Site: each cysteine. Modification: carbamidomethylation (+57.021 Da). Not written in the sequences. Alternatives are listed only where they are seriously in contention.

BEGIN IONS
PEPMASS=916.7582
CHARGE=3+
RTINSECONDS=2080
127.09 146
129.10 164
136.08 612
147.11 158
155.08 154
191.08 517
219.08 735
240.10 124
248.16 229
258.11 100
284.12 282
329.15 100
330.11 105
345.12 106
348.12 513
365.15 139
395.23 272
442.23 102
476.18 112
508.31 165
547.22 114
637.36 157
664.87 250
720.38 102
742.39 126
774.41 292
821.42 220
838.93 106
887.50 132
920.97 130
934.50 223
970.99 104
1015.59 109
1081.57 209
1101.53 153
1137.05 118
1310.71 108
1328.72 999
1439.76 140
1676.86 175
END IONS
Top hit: M(+15.99)AEQACTTYGYQPSEKLHEIFTK
Conf.: 99%
Mods: oxidation on M1
Matched intensity: 85%
Bonds covered: 15 of 22
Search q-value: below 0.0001
Peak identities: 147.11 y1, 248.16 y2, 395.23 y3, 508.31 y4, 637.36 y5, 774.41 y6, 887.50 y7, 1015.59 y8, 1328.72 y11, 664.87 y11++, 1676.86 y14, 838.93 y14++, 970.99 y16++, 1101.53 y18++, 1137.05 y19++, 219.08 b2, 348.12 b3, 476.18 b4, 547.22 b5, 129.10 y1-H2O, 1310.71 y11-H2O, 1439.76 y12-NH3, 720.38 y12-NH3++, 155.08 b2-CH4SO, 284.12 b3-CH4SO, 330.11 b3-H2O, 191.08 a2, 240.10 EQ-H2O internal, 258.11 EQ internal, 329.15 AEQ internal, 442.23 PSEK internal, 136.08 immonium Y

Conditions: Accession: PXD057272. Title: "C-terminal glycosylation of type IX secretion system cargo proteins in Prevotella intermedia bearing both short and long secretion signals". The sample originates from Prevotella intermedia ATCC 25611 = DSM 20706. Sample conditions: strain: ATCC 25611; medium: brain-heart infusion and tryptic soy broth with hemin, vitamin K and cysteine; time: 24 h growth. The protease used was trypsin. The instrument used was Orbitrap Fusion Lumos.